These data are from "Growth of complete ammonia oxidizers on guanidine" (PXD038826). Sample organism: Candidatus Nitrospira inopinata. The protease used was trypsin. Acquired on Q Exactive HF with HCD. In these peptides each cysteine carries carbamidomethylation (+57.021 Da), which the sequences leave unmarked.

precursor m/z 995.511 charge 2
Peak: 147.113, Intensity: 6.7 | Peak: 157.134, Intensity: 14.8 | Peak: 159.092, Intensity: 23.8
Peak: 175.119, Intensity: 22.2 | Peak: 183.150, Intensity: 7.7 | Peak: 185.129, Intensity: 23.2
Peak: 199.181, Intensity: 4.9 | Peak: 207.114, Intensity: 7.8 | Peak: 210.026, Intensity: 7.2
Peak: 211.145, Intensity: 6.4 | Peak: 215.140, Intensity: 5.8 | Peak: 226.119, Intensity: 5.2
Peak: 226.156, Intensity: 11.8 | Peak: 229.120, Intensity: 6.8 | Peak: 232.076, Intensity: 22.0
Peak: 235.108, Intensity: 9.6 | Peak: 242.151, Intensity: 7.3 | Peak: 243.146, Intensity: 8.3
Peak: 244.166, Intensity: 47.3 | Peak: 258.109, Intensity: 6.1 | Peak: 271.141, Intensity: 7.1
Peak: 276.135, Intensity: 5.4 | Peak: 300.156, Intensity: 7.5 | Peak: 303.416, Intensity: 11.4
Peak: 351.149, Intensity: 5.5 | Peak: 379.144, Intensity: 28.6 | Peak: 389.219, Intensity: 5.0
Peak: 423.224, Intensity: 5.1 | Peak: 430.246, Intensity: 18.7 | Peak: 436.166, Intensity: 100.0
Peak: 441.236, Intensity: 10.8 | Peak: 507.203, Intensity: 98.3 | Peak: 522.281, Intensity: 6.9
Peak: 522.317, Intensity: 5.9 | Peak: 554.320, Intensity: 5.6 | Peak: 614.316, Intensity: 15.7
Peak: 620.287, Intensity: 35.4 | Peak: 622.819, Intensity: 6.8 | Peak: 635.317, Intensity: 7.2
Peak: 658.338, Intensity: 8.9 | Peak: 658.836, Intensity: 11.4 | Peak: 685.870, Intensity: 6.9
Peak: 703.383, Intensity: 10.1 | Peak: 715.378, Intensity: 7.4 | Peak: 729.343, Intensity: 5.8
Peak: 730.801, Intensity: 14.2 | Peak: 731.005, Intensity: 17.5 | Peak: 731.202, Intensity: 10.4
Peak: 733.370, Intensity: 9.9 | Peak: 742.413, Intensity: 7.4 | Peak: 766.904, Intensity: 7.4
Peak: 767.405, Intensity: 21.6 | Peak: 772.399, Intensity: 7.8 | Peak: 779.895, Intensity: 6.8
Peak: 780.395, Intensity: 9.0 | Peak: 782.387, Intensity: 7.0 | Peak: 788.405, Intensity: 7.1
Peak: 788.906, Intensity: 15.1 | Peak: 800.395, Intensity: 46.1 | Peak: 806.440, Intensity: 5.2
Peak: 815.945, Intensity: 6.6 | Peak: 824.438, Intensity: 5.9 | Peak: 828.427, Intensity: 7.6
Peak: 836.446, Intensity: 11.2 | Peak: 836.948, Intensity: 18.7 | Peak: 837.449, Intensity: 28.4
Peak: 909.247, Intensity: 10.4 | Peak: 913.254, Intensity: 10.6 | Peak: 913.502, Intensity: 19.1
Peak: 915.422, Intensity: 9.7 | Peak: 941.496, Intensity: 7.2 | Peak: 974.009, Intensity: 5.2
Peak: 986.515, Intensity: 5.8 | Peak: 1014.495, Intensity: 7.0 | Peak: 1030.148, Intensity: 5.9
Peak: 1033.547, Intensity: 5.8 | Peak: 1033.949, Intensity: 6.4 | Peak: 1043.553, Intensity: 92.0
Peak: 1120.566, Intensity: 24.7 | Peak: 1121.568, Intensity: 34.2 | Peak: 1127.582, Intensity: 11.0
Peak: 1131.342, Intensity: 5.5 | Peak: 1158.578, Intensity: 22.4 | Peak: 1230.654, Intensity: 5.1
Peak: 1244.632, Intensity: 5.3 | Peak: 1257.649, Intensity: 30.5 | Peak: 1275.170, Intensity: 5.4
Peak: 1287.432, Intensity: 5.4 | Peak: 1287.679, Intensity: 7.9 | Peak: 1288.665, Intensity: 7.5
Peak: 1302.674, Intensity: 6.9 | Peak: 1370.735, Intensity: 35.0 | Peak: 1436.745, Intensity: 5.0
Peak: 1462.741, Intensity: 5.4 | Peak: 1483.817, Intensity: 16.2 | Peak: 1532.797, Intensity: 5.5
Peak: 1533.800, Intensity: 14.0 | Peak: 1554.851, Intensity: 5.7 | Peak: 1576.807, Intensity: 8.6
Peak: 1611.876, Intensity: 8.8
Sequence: (carb)-GMFGAIIVDPKDSSVWPK
Match probability: 90%
PTMs: carbamylation on the N-terminus
Monoisotopic mass: 1989.0030 Da
Intensity explained: 55%
Bond coverage: 12 of 17
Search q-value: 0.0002
From protein: Copper-containing nitrite reductase (nirK, A0A0S4KZR4)
Residues: 143-160
Taxon: Candidatus Nitrospira
Observed mass: 1989.007 Da
Stretches of unproven order: G1-M2, P10-D12, S13-V15
Annotation: y_1 (147.113); internal AI-CO (157.134); W immonium (159.092); internal AI (185.129); y_2-H2O (226.156); b_2 (232.076); internal GAI (242.151); y_2 (244.166); internal FGA (276.135); a_3 (351.149); b_3 (379.144); internal FGAI (389.219); y_3 (430.246); b_4 (436.166); b_5 (507.203); y_9^2 (522.281); internal PKDSSV (614.316); b_6 (620.287); b_12-H2O^2 (635.317); y_12^2 (685.870); y_6 (703.383); b_7 (733.370); y_13^2 (742.413); y_7-H2O (800.395); y_15^2 (806.440); y_9 (1043.553); y_10 (1158.578); y_11 (1257.649); y_12 (1370.735); y_13 (1483.817); y_14 (1554.851); y_15 (1611.876)